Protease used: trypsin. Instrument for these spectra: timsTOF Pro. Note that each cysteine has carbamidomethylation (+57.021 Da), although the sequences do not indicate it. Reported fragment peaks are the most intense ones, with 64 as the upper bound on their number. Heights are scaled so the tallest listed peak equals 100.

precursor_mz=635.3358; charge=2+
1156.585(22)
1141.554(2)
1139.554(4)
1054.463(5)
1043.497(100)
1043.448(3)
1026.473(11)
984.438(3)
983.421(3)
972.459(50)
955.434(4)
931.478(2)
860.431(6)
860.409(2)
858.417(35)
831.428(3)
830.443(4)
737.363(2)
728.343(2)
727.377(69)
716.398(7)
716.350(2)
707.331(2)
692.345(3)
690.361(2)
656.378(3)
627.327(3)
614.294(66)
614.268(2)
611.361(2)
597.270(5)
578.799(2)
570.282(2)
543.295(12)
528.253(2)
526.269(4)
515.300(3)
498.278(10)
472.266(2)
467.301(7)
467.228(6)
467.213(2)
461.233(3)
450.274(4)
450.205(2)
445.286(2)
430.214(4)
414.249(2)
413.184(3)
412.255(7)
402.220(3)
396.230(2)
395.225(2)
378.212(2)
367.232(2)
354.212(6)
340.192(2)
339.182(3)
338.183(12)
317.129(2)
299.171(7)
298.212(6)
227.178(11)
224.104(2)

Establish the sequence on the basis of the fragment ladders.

Precursor: m/z 635.3358; charge: 2+; neutral mass: 1268.657 Da.

The y ladder begins at 19.018 (water plus a proton) and is read from the C-terminus:
y2 338.183: +319.165 = a gap that may be R + Y (this step gives no order)
y3 467.228: +129.045 = E
y4 614.294: +147.066 = F
y5 727.377: +113.083 = L/I
y6 858.417: +131.040 = M
y7 972.459: +114.042 = N
y8 1043.497: +71.038 = A
y9 1156.585: +113.088 = L/I
Beyond the last y ion, up to the whole peptide (MH+): 113.08 = L/I

b ions read from the N-terminal end; the starting point is a proton (1.007):
b2 227.178: +226.171 = a mass that would fit L/I + L/I
b3 298.212: +71.034 = A
b4 412.255: +114.043 = N
b5 543.295: +131.040 = M
b6 656.378: +113.083 = L/I

What the steps support is LLANMLFE{319.165}; they leave the rest open. L stands for leucine or isoleucine, which have the same mass.

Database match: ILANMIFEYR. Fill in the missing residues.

YR accounts for the 319.165 gap (calc. 319.164).
Calculated mass 1268.659 Da; observed 1268.657 Da.

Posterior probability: 99%
Peaks accounted for: 338.183: y2 +YR; 467.228: y3 +E; 614.294: y4 +F; 727.377: y5 +I; 858.417: y6 +M; 972.459: y7 +N; 1043.497: y8 +A; 1156.585: y9 +L; 578.799: y9^2; 227.178: b2 +IL; 298.212: b3 +A; 412.255: b4 +N; 543.295: b5 +M; 656.378: b6 +I; 597.270: y4-NH3; 955.434: y7-NH3; 1026.473: y8-NH3; 1139.554: y9-NH3; 570.282: y9-NH3^2; 395.225: b4-NH3; 526.269: b5-NH3; 515.300: a5; 299.171: int(LAN); 317.129: int(ANM); 430.214: int(LANM)